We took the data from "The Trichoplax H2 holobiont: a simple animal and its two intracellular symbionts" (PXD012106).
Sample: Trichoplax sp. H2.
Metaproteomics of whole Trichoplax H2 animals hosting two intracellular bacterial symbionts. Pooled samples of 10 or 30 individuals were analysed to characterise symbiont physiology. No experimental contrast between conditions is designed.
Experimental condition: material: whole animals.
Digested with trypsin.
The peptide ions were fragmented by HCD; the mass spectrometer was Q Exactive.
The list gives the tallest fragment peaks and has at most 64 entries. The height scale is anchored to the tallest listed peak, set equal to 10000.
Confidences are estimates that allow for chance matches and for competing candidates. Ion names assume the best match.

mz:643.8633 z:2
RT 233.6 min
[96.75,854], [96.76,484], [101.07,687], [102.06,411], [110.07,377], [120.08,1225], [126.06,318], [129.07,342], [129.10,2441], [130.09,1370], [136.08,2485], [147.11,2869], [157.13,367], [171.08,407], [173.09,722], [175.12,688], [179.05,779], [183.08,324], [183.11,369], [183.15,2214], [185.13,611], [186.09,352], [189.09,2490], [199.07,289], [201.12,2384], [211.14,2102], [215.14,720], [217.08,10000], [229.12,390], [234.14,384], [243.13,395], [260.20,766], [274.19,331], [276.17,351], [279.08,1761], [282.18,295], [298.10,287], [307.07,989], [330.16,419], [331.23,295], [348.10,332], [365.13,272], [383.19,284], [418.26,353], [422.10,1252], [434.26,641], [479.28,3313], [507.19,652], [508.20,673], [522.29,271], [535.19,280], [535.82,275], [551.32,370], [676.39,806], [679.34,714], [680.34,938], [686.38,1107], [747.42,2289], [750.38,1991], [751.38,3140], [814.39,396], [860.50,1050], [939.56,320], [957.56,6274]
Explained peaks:
102.06	Imm-E
129.10	y1-18
130.09	y1-17
147.11	y1
157.13	LA-28 internal
183.11	SL-18 internal
183.15	IP-28 internal
185.13	LA internal
189.09	a2
199.07	b2-18
201.12	SL internal
211.14	IP internal
215.14	EI-28 internal
217.08	b2
234.14	y2
243.13	EI internal
282.18	PLA internal
330.16	b3
434.26	y4
479.28	y9^2
522.29	b5-18
535.82	y10^2
676.39	y6
747.42	y7
860.50	y8
939.56	y9-18
957.56	y9
ID: SEIPLALESLSK (0.99)
Formula: C57H99N13O20
Monoisotopic mass: 1285.7129 Da
Intensity explained: 62%
Bonds covered: 8 of 11
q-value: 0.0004
Protein match: Ran-GTPase activating protein 1 C-terminal domain-containing protein (TRIADDRAFT_56415, B3RY26)
Observed mass: 1285.712 Da